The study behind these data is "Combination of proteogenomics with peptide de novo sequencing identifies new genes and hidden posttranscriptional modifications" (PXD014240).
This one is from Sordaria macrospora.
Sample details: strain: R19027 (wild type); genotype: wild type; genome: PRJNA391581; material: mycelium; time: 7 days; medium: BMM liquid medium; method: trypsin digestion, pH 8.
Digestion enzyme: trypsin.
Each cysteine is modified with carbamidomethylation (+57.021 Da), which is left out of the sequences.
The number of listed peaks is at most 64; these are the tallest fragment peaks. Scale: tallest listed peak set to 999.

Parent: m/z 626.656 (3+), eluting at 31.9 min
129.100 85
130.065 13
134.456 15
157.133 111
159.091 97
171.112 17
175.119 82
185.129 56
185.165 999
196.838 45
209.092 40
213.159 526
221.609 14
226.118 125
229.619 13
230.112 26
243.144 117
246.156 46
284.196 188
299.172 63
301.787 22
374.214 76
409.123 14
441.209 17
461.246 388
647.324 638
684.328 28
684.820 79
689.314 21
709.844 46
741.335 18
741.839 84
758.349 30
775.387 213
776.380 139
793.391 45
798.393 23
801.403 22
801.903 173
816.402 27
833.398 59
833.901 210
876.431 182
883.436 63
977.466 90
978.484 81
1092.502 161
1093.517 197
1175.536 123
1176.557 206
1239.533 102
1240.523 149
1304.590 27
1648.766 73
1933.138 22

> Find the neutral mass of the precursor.
The m/z less the proton mass (1.00728), all multiplied by 3, is 1876.946 Da.

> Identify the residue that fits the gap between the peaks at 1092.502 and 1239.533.
The spacing of 147.031 matches methionine (M) with oxidation, whose residue mass is 147.035.

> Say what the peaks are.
{"int. AI-CO": 157.133, "Imm-W": 159.091, "int. VA": 171.112, "y1": 175.119, "int. AI": 185.129, "a2": 185.165, "b2": 213.159, "int. TQ": 230.112, "int. NK": 243.144, "y2": 246.156, "b3": 284.196, "int. AIN": 299.172, "y3": 374.214, "y4": 461.246, "y5": 647.324, "y12(2+)": 741.335, "y6": 775.387, "y14-CH4SO(2+)": 801.403, "y14(2+)": 833.398, "y7": 876.431, "y9": 1092.502, "y10-CH4SO": 1175.536, "y10": 1239.533, "y14-NH3": 1648.766}

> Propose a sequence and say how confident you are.
1) IVAINKM[+15.9949]DTTQWSQAR: 99%

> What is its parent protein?
Elongation factor 1-alpha (TEF, Q09069), residues 150 to 165.

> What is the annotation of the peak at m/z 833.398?
m/z 833.398 corresponds to y14(2+), i.e. the last 14 residues (AINKMDTTQWSQAR), charge 2+.

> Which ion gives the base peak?
m/z 185.165 is assigned as a2, that is, the first 2 residues (IV), charge 1+, minus CO.

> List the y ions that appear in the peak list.
y1, y2, y3, y4, y5, y6, y7, y9, y10, y12 and y14.